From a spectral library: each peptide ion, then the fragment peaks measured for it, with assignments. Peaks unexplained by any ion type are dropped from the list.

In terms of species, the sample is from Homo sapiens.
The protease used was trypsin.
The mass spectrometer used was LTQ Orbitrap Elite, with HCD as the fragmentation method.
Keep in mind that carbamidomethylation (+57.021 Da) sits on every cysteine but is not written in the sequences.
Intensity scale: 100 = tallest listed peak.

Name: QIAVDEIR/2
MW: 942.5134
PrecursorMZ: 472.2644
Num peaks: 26
143.1176 13 int AV-CO
157.1333 4 int IA-CO
158.0922 4 y1-NH3
171.1124 5 int AV
175.1186 20 y1
185.1287 2 int IA
214.1551 31 a2
224.1391 11 b2-H2O
225.1239 4 b2-NH3
242.1503 5 b2
245.0759 3 int DE
271.1751 5 y2-NH3
286.1401 3 int AVD
288.2029 26 y2
295.1762 6 b3-H2O
296.1594 5 b3-NH3
415.1820 3 int AVDE
417.2456 20 y3
463.2578 25 prec-H2O^2
509.2707 4 b5-H2O
515.2480 3 y4-NH3
532.2720 57 y4
631.3408 34 y5
638.3149 5 b6-H2O
702.3771 100 y6
815.4645 7 y7
Match probability: 99%

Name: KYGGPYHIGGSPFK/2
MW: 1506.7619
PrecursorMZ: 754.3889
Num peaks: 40
129.1021 100 y1-H2O
130.0863 17 y1-NH3
136.0755 16 Y immonium
147.1126 26 y1
217.1335 14 int PF-CO
245.1284 13 int PF
274.1549 6 b2-H2O
275.1386 5 b2-NH3
292.1675 9 b2
294.1812 14 y2
391.2337 49 y3
478.2626 7 y4
535.2859 8 y5
550.2676 13 b11-H2O^2
559.2808 22 b11^2
592.3087 56 y6
608.8077 28 y12^2
609.3079 28 y12^2 iso1
625.3073 13 int PYHIGG
681.3329 8 b13^2
690.3416 24 y13^2
705.3932 33 y7
745.3868 12 prec-H2O^2
745.8782 14 prec-NH3^2
775.3909 10 a7
803.3862 20 b7
842.4520 27 y8
888.4739 10 a8
916.4658 17 b8
973.4814 6 b9
1005.5097 5 y9
1030.5164 7 b10
1089.5447 6 a11
1102.5665 15 y10
1117.5466 21 b11
1159.5928 11 y11
1198.5985 7 y12-H2O
1216.6105 52 y12
1361.6494 12 b13
1379.6719 28 y13
Match probability: 99%

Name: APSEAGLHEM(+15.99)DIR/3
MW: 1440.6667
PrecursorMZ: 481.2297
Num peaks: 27
141.1021 29 a2
169.0966 13 b2
175.1190 12 y1
288.1177 5 int SEA
288.2029 100 y2
314.1354 4 int PSE
345.1395 5 int SEAG
376.6870 8 y6-CH4SO^2
408.6865 13 y6^2
457.5504 16 y12^3
461.7397 5 y8-CH4SO^2
493.7388 5 y8^2
497.2554 11 y9-CH4SO^2
529.1697 5 int HEM(+15.99)D
529.2581 16 y9^2
550.2623 5 y4
555.2764 5 int PSEAGL
584.7745 4 y10-H2O^2
593.7780 7 y10^2
605.2980 23 y11-CH4SO^2
615.3085 13 y5-CH4SO
628.2887 4 y11-H2O^2
637.2951 34 y11^2
679.3099 13 y5
752.3684 14 y6-CH4SO
816.3689 14 y6
993.5107 5 y9-CH4SO
Match probability: 99%